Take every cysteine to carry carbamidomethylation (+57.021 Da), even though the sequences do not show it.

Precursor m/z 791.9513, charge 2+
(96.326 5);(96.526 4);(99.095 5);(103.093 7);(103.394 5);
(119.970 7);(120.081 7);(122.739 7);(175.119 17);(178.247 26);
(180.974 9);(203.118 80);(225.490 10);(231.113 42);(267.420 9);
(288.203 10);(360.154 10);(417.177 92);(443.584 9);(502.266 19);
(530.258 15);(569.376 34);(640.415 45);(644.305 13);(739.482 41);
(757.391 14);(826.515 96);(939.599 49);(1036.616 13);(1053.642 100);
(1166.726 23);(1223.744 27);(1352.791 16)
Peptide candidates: {"(+26.02)-GFEGINLSVAPLALR": "85%"}
PTMs: an acetaldehyde adduct on the N-terminus; Precursor error: +0.1 ppm; Intensity explained: 88%; Backbone bonds with an ion: 11 of 14; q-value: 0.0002; Precursor neutral mass: 1581.888 Da; Residues whose order the peaks leave open: G1-F2, P11-A13
Fragment assignments: imm. F 120.081, y1 175.119, a2 203.118, b2 231.113, y2 288.203, b3 360.154, b4 417.177, a5 502.266, b5 530.258, y5 569.376, y6 640.415, b6 644.305, y7 739.482, b7 757.391, y8 826.515, y9 939.599, y10-NH3 1036.616, y10 1053.642, y11 1166.726, y12 1223.744, y13 1352.791

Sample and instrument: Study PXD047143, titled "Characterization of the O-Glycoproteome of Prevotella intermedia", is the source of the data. The sample was obtained from Prevotella intermedia ATCC 25611 = DSM 20706. Digested with trypsin. Source instrument: Orbitrap Fusion Lumos.